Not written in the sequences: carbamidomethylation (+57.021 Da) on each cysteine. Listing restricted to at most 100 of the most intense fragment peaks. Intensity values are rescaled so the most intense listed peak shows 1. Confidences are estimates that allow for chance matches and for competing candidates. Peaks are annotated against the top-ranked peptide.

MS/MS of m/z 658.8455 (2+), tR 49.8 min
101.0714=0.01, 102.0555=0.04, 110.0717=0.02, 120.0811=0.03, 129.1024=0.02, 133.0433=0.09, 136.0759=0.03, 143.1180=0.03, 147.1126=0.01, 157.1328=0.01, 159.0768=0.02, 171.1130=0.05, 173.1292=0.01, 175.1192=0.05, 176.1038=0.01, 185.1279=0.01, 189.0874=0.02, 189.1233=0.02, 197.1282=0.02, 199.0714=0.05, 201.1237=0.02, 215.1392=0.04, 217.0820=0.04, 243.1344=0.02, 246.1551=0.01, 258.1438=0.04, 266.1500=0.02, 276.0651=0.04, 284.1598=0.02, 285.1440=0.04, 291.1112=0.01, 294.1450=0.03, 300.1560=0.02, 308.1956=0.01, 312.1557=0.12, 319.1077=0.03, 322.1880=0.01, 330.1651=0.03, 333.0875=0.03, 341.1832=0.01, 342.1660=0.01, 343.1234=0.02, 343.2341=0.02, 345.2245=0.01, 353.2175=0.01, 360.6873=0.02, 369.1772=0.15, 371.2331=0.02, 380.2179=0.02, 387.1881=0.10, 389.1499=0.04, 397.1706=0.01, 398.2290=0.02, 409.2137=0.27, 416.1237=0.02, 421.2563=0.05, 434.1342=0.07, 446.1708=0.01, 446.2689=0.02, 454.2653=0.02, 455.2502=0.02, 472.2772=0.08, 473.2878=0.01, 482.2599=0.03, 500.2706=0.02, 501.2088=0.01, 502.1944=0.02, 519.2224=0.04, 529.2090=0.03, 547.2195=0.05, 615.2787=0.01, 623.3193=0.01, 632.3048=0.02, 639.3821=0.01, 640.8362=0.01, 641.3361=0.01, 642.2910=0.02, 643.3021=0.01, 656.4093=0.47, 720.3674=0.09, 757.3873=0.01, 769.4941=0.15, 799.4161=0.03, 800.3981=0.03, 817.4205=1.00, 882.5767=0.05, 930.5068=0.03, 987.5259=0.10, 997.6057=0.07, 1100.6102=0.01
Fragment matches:
175.1192 → y1 +R
322.1880 → y2 +F
421.2563 → y3 +V
623.3193 → y5 +SD
720.3674 → y6 +P
360.6873 → y6^2+
817.4205 → y7 +P
409.2137 → y7^2+
930.5068 → y8 +L
987.5259 → y9 +G
1100.6102 → y10 +L
217.0820 → b2 +ES
330.1651 → b3 +L
387.1881 → b4 +G
500.2706 → b5 +L
799.4161 → y7-H2O
800.3981 → y7-NH3
199.0714 → b2-H2O
312.1557 → b3-H2O
369.1772 → b4-H2O
482.2599 → b5-H2O
102.0555 → a1
189.0874 → a2
472.2772 → a5
143.1180 → internal LG-CO
171.1130 → internal LG
173.1292 → internal SL-CO
201.1237 → internal SL
258.1438 → internal SLG
308.1956 → internal LPP
371.2331 → internal SLGL
397.1706 → internal PPSD
643.3021 → internal PPSDVF
120.0811 → Imm-F
473.2878 → a5 isotope
Leading candidate: ESLGLPPSDVFR
Est. probability: 99%
PTMs: none | Formula: C59H93N15O19 | Intensity explained: 58% | Backbone bonds with an ion: 9 of 11 | Protein match: Aconitate hydratase B (acnB, A0A6L9JHQ3) | Neutral mass: 1315.676 Da | Order taken from the database: E1-S2, S8-D9
Probable second peptide in the scan: TGCDLLPLTVAR, charge 2, m/z 658.36; its peaks: b2 159.0768, y2 246.1551, b3 319.1077, y3 345.2245, b4 434.1342, y4 446.2689, b5 547.2195, y6 656.4093, y7 769.4941, y8 882.5767, y9 997.6057

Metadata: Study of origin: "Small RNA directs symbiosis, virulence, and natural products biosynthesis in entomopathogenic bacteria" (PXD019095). Sampled organism(s): Photorhabdus laumondii. Proteolysis was carried out with trypsin. Mass spectrometer: Q Exactive.